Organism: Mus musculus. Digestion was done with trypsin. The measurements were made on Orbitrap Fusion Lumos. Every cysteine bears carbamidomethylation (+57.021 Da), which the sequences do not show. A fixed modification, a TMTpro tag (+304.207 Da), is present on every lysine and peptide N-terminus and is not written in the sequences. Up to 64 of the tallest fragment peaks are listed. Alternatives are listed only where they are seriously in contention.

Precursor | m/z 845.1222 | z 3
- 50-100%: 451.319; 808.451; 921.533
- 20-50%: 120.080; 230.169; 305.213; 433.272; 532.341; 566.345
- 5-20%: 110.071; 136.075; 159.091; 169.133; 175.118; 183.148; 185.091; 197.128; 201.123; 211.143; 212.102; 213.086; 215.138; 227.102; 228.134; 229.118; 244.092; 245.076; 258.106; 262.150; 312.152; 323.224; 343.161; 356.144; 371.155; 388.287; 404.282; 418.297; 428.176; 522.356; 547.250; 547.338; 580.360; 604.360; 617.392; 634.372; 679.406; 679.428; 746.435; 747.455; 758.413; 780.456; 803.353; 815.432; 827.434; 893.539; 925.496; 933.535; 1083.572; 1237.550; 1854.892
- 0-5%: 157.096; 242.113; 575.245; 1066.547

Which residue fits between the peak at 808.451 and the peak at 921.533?
A gap of 113.082 fits leucine or isoleucine (L/I), residue mass 113.084.

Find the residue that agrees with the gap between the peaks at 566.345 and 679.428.
The peaks are 113.083 apart, matching leucine or isoleucine (L/I) with residue mass 113.084.

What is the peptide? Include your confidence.
QVFEIPSGEGFLDMIDK
Estimated confidence: 0.99

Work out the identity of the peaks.
808.451 -> b4 | 451.319 -> y1 | 921.533 -> b5 | 566.345 -> y2 | 120.080 -> immonium F | 305.213 -> intact tag | 433.272 -> b1 | 532.341 -> b2 | 679.406 -> b3 | 679.428 -> y3 | 371.155 -> PSGE internal | 893.539 -> a5 | 780.456 -> a4 | 428.176 -> PSGEG internal | 925.496 -> y5 | 185.091 -> PS internal | 183.148 -> IP-CO internal | 229.118 -> LD internal | 211.143 -> IP internal | 201.123 -> LD-CO internal | 244.092 -> GEG internal | 575.245 -> PSGEGF internal | 157.096 -> PS-CO internal | 242.113 -> PSG internal

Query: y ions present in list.
y1, y2, y3 and y5.

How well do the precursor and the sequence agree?
The calculated m/z is 845.1216, so the error is +0.7 ppm.

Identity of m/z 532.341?
The peak at m/z 532.341 is the ion b2, which here means the first 2 residues (QV), charge 1+.

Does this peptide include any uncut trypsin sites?
None were missed.